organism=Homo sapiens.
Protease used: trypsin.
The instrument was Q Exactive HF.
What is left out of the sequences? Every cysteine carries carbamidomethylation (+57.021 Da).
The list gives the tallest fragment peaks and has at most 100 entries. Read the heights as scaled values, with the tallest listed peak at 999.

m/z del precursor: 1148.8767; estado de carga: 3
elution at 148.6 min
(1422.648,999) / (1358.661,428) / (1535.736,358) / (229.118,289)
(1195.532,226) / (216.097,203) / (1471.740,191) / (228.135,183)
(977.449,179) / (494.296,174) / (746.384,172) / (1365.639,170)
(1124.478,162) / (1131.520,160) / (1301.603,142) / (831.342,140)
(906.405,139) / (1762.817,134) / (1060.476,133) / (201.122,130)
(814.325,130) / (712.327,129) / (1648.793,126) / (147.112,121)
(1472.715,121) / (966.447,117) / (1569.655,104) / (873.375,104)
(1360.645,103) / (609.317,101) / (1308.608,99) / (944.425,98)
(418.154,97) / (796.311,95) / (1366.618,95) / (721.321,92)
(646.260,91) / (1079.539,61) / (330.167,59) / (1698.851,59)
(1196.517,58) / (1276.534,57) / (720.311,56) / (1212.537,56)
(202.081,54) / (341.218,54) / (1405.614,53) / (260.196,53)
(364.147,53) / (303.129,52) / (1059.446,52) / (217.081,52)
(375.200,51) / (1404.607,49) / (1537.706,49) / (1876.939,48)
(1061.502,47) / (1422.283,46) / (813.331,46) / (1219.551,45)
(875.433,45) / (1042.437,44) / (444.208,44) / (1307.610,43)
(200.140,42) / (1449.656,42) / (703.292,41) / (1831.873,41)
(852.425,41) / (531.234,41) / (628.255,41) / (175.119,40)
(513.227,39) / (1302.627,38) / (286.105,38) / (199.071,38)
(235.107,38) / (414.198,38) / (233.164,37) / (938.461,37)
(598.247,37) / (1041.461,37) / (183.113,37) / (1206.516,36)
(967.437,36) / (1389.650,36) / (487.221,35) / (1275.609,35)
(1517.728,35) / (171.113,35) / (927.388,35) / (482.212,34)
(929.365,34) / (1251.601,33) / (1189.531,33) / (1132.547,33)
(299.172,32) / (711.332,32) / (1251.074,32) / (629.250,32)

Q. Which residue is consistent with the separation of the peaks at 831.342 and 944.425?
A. The separation is 113.083, consistent with leucine or isoleucine (L/I) at residue mass 113.084.

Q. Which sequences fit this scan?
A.
1. LDTNSDGQLDFSEFLNLIGGLAM(+15.99)ACHDSFLK - 99%

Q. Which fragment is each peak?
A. 147.112 (y1+), 260.196 (y2+), 494.296 (y4+), 609.317 (y5+), 746.384 (y6+), 906.405 (y7+), 977.449 (y8+), 1124.478 (y9+), 1195.532 (y10+), 1308.608 (y11+), 1365.639 (y12+), 1422.648 (y13+), 1535.736 (y14+), 1648.793 (y15+), 938.461 (y17++), 1251.074 (y22++), 229.118 (b2+), 330.167 (b3+), 444.208 (b4+), 531.234 (b5+), 646.260 (b6+), 703.292 (b7+), 831.342 (b8+), 944.425 (b9+), 1059.446 (b10+), 1206.516 (b11+), 1569.655 (b14+), 1131.520 (y10-CH4SO+), 1405.614 (y13-NH3+), 1471.740 (y14-CH4SO+), 1517.728 (y14-H2O+), 1698.851 (y16-CH4SO+), 513.227 (b5-H2O+), 628.255 (b6-H2O+), 629.250 (b6-NH3+), 813.331 (b8-H2O+), 814.325 (b8-NH3+), 927.388 (b9-NH3+), 1041.461 (b10-H2O+), 1042.437 (b10-NH3+), 1276.534 (b12-NH3+), 1404.607 (b13-H2O+), 201.122 (a2+), 171.113 (internal-IG), 199.071 (internal-DT-H2O), 200.140 (internal-LN-CO), 202.081 (internal-NS), 216.097 (internal-TN), 217.081 (internal-DT), 228.135 (internal-LN), 235.107 (internal-FS), 299.172 (internal-GQL), 303.129 (internal-TNS), 341.218 (internal-LNL), 364.147 (internal-FSE), 375.200 (internal-FLN), 414.198 (internal-DGQL), 418.154 (internal-DTNS)

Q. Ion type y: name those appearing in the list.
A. y1, y2, y4, y5, y6, y7, y8, y9, y10, y11, y12, y13, y14, y15, y17 and y22.

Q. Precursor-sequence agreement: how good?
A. Calc. m/z 1148.8744, error +2.0 ppm.

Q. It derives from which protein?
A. Protein S100-A11 (S100A11, P31949), residues 67 to 97.